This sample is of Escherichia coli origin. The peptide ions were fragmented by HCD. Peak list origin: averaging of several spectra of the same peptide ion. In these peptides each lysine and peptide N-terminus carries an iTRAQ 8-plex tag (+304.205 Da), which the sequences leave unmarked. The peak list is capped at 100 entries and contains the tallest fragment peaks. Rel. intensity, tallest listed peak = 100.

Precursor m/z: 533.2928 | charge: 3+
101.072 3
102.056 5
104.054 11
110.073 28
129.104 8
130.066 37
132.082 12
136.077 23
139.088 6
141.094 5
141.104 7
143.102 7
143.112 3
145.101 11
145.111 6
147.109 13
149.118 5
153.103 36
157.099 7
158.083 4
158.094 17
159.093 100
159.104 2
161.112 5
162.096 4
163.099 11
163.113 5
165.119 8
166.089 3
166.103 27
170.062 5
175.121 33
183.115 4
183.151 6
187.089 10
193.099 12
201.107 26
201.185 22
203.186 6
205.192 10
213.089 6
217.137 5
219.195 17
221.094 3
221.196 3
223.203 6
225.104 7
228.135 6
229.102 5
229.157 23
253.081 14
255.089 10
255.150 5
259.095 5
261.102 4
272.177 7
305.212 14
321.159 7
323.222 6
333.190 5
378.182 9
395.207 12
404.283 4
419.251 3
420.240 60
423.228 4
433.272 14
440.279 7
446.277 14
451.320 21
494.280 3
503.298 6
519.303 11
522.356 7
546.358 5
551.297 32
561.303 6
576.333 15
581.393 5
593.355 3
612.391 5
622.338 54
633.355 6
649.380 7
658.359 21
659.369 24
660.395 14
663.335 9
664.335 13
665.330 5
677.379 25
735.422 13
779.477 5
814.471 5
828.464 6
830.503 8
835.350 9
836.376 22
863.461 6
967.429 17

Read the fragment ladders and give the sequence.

A precursor at m/z 533.2928 with charge 3+ means a neutral mass of 1596.857 Da.

y series, C-terminal end first, starting from the mass of water plus a proton (19.018):
y1 175.121: +156.103 = R
y3 395.207: +220.086 = perhaps G + Y (order unknown)
y4 494.280: +99.073 = V
y5 551.297: +57.017 = G
y6 622.338: +71.041 = A
y7 735.422: +113.084 = L/I
Remaining mass between the last y ion and MH+: 862.44 = an unassigned stretch

b ladder, read from the N-terminal end, beginning with a proton (1.007):
b1 420.240: +419.233 = D with the terminal +304.21
b2 519.303: +99.063 = V
b3 576.333: +57.030 = G
b4 677.379: +101.046 = T
b5 863.461: +186.082 = W

From these steps alone: DVGTWLAGV<gap 220.086>R. L stands for leucine or isoleucine, which have the same mass.

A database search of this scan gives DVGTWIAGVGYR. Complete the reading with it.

Gap 220.086 -> GY (220.085)
Peptide mass: 1596.857 Da (calculated).

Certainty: near certain, 99%
Identified fragments: 136.077 (imm(Y)), 158.094 (y1-NH3), 159.093 (imm(W)), 175.121 (y1), 228.135 (int(AGV)), 305.212 (intact tag), 321.159 (y2-NH3), 378.182 (y3-NH3), 395.207 (y3), 420.240 (b1), 494.280 (y4), 519.303 (b2), 551.297 (y5), 576.333 (b3), 622.338 (y6), 649.380 (a4), 659.369 (b4-H2O), 677.379 (b4), 735.422 (y7), 863.461 (b5)